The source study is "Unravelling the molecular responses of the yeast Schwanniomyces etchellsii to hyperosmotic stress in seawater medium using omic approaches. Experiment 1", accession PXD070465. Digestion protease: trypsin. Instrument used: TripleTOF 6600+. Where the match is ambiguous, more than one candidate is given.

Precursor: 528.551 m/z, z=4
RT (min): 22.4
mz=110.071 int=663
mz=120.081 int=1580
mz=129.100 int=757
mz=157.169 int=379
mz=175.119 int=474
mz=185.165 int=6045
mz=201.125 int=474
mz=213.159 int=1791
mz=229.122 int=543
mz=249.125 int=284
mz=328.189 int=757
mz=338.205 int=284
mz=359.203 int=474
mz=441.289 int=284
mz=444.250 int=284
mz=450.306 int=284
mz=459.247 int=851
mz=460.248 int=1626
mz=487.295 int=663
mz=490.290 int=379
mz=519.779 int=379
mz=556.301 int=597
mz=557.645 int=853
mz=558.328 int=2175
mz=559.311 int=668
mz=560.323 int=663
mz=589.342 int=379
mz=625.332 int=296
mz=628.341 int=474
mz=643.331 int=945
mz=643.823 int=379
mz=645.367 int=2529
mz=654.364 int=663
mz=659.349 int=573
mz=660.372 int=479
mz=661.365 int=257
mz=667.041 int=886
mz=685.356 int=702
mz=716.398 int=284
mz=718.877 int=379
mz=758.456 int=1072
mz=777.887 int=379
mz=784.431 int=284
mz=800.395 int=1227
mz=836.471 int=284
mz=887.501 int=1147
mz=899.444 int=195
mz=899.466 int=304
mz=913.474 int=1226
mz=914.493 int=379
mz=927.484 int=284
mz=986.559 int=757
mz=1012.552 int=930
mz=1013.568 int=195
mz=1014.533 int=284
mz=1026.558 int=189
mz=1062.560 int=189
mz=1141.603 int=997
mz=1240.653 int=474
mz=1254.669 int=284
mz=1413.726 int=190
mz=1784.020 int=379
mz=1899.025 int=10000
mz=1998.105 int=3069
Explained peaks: y1 175.119, y3 359.203, y4 487.295, y5 558.328, y6 645.367, y7 758.456, y8 887.501, y8++ 444.250, y9 986.559, y13+++ 490.290, y15+++ 557.645, y16 1784.020, y17 1899.025, y18 1998.105, b2 213.159, b3 328.189, b6 643.331, b8 913.474, b9 1012.552, y6-NH3 628.341, a2 185.165, int IS 201.125
Call: IVDISDRNVIVELSAKPSR
How sure: 99%
Competing matches: none
Elemental formula: C91H159N27O30 | Backbone bonds with an ion: 15 of 18 | Measured neutral mass: 2110.175 Da